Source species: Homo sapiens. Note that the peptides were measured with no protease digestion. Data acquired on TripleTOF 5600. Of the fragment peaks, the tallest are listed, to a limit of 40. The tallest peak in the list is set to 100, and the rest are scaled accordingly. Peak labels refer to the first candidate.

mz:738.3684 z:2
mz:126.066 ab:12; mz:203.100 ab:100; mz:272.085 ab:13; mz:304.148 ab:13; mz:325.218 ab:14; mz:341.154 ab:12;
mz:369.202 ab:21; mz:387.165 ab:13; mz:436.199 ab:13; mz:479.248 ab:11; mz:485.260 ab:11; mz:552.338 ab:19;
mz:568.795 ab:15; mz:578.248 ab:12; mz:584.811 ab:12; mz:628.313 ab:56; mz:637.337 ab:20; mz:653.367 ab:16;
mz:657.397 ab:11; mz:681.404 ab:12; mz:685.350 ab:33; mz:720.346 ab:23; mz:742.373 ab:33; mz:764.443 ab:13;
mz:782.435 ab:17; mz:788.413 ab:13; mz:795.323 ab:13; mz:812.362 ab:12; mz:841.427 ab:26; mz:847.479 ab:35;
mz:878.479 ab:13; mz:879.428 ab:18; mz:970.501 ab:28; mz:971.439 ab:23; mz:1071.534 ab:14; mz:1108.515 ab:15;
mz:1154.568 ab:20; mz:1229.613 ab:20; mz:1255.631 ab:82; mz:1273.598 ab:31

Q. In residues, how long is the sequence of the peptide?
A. Its length is 15 residues.

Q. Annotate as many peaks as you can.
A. y(2) +PS 203.100, y(3) +T 304.148, b(4) 387.165, b(7) +VKA 685.350, b(8) +G 742.373, b(9) +V 841.427, b(10) +E 970.501, b(11) +T 1071.534, b(13) +TT 1273.598, b(13) 2+ 637.337, y(12)-H2O 2+ 584.811, b(3)-H2O 272.085, b(12)-H2O 1154.568, b(13)-H2O 1255.631, b(13)-H2O 2+ 628.313, int(PVK) 325.218

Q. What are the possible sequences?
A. DSSPVKAGVETTTPS - high, 99%

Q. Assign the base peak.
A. The peak at m/z 203.100 is assigned to y(2), which represents the last 2 residues (PS), charge 1+.

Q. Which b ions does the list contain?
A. b4, b7, b8, b9, b10, b11 and b13.